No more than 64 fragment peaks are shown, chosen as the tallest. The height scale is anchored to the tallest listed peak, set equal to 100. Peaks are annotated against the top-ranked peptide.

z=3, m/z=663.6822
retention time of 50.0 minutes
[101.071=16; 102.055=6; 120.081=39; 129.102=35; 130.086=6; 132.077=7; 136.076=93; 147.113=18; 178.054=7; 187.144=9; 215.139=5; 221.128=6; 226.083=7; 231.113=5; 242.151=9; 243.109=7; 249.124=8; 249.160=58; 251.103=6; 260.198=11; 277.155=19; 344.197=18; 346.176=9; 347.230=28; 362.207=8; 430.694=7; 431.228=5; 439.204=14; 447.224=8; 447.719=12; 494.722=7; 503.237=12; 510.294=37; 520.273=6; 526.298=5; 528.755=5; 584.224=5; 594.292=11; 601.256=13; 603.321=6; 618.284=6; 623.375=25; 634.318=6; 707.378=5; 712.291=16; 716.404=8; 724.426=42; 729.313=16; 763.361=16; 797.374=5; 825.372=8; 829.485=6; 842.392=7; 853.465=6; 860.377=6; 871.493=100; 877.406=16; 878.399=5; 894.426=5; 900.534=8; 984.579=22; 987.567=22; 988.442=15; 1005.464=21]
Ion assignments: 147.113 (y1); 260.198 (y2); 347.230 (y3); 510.294 (y4); 623.375 (y5); 724.426 (y6); 871.493 (y7); 984.579 (y8); 277.155 (b2); 520.273 (b4); 634.318 (b5); 763.361 (b6); 877.406 (b7); 439.204 (b7²⁺); 1005.464 (b8); 503.237 (b8²⁺); 129.102 (y1-H2O); 130.086 (y1-NH3); 860.377 (b7-NH3); 430.694 (b7-NH3²⁺); 988.442 (b8-NH3); 494.722 (b8-NH3²⁺); 249.160 (a2); 187.144 (int TI-CO); 215.139 (int TI); 221.128 (int FT-CO); 231.113 (int FT-H2O); 243.109 (int NQ); 249.124 (int FT); 251.103 (int YS); 344.197 (int IFT-H2O); 362.207 (int IFT); 101.071 (immonium Q); 102.055 (immonium E); 120.081 (immonium F); 136.076 (immonium Y)
Suggested sequence: YLKDNENQIFTIYSIK
Estimated confidence: 0.99
Alternative assignments: nothing close
Mods: none | Theoretical neutral mass: 1988.0255 Da | Precursor mass error: -0.4 ppm | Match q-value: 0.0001 | Residues whose order the peaks leave open: Y1-L2, K3-D4
Another precursor seems to contribute: LGAVSALINSNLR [z=2] - 242.151 (b3); 603.321 (y5); 716.404 (y6); 829.485 (y7)

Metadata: Proteolytic enzyme: trypsin. Instrument: Q Exactive, HCD.